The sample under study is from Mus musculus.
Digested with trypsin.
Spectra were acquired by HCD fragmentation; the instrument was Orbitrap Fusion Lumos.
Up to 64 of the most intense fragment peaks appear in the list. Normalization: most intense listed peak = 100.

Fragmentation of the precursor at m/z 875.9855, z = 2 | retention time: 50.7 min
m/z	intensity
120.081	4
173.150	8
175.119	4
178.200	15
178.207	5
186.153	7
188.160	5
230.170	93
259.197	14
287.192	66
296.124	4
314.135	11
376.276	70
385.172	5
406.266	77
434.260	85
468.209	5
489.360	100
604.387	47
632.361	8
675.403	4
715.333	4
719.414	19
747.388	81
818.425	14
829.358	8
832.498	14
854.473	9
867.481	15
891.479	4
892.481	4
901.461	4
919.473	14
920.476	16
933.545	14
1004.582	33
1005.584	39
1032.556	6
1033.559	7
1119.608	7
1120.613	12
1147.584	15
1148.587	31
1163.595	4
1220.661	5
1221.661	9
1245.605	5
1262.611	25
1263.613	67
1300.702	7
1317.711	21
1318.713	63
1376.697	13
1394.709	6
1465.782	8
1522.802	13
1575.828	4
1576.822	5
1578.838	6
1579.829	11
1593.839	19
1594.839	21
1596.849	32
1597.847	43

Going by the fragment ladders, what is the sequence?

Precursor (2+) at m/z 875.9855: neutral mass 1749.956 Da.

y series | from C-terminus | start H2O + H+ (19.018):
y1 376.276: +357.258 = K(+229.16)
y2 489.360: +113.084 = L/I
y3 604.387: +115.027 = D
y4 719.414: +115.027 = D
y5 832.498: +113.084 = L/I
y6 933.545: +101.047 = T
y7 1004.582: +71.037 = A
y8 1119.608: +115.026 = D
y9 1220.661: +101.053 = T
y10 1317.711: +97.050 = P
From: last y ion; to: whole peptide (MH+); difference: 433.25 = a gap that may be F + G, after taking off the terminal +229.16 (this step gives no order)

The b series goes from the N-terminus, and its starting value is a proton (1.007):
b1 287.192: +286.185 = G with the terminal +229.16
b2 434.260: +147.068 = F
b4 632.361: +198.101 = a gap that may be P + T (this step gives no order)
b5 747.388: +115.027 = D
b6 818.425: +71.037 = A
b7 919.473: +101.048 = T
b8 1032.556: +113.083 = L/I
b9 1147.584: +115.028 = D
b10 1262.611: +115.027 = D
The gap from the last b ion to the whole peptide (MH+, less water) is 470.34, which corresponds to a gap that may be K(+229.16) + L/I (this step gives no order)

The peptide that matches is [+229.1629]-GFPTDATLDDIK[+229.1629], with a calculated mass of 1749.955 Da. Telling L from I takes more than these masses.

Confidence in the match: near certain, 99%
Interpreted peaks: 489.360 [y2+] | 230.170 [whole tag] | 434.260 [b2+] | 747.388 [b5+] | 406.266 [a2+] | 376.276 [y1+] | 287.192 [b1+] | 604.387 [y3+] | 1005.584 [y7+ 13C] | 1004.582 [y7+] | 1262.611 [b10+] | 1317.711 [y10+] | 719.414 [y4+] | 920.476 [b7+ 13C] | 1147.584 [b9+] | 832.498 [y5+] | 919.473 [b7+] | 818.425 [b6+] | 933.545 [y6+] | 259.197 [a1+] | 314.135 [int(PTD)] | 632.361 [b4+] | 1033.559 [b8+ 13C] | 1119.608 [y8+] | 1032.556 [b8+] | 385.172 [int(PTDA)] | 1220.661 [y9+] | 892.481 [a7+ 13C] | 120.081 [immonium F] | 891.479 [a7+] | 901.461 [b7-H2O+] | 296.124 [int(PTD-H2O)]